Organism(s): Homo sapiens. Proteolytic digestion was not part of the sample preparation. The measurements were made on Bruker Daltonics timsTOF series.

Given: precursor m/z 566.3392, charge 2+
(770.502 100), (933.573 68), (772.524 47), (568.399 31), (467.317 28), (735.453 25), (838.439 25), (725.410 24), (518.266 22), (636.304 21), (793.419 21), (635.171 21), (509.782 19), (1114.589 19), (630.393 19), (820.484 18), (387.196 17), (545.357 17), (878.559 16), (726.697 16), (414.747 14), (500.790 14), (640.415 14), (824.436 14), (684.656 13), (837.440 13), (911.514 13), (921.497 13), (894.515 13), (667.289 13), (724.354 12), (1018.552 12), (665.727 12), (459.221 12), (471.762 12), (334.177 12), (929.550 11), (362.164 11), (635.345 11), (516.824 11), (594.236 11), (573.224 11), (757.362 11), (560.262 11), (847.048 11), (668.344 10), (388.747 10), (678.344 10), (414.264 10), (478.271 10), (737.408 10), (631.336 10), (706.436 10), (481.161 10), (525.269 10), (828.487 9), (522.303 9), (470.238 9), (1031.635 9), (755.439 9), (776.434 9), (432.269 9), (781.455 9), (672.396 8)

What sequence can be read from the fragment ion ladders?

The neutral mass of the precursor (m/z 566.3392, 2+) is 1130.664 Da.

y ions in order from the C-terminus, measured from water plus a proton (19.018):
y(n) 432.269: +413.251 = an open gap
y(n) 545.357: +113.088 = L/I
y(n) 770.502: +225.145 = tentatively K + P, order unknown
y(n) 933.573: +163.071 = Y
The last y ion falls 198.10 short of MH+, which corresponds to tentatively P + T, order unknown

b series, read from the N-terminus, starting from a proton (1.007):
b(n) 362.164: +361.157 = an open gap
b(n) 459.221: +97.057 = P
b(n) 828.487: +369.266 = an open gap
b(n) 929.550: +101.063 = T
MH+ - H2O - last b ion: 184.11 = tentatively A + L/I, order unknown

The complement of y 545.357 lies 128.10 from b 459.221: K
The complement of y 432.269 lies 128.08 from b 828.487: K

So far the sequence reads {198.10}YPKLKT{184.11}, with masses in place of the unread parts. Each L may be isoleucine.

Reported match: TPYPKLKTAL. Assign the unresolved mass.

198.10 Da is TP, whose residues add up to 198.100.
184.11 Da is AL, whose residues add up to 184.121.
Peptide mass: 1130.670 Da (calculated).

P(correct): 99%
What each peak is: 770.502 (y7), 933.573 (y8), 545.357 (y5), 414.747 (b7²⁺), 500.790 (b9²⁺), 911.514 (b8-H2O), 459.221 (b4), 334.177 (a3), 929.550 (b8), 362.164 (b3), 414.264 (y4-H2O), 828.487 (b7), 432.269 (y4)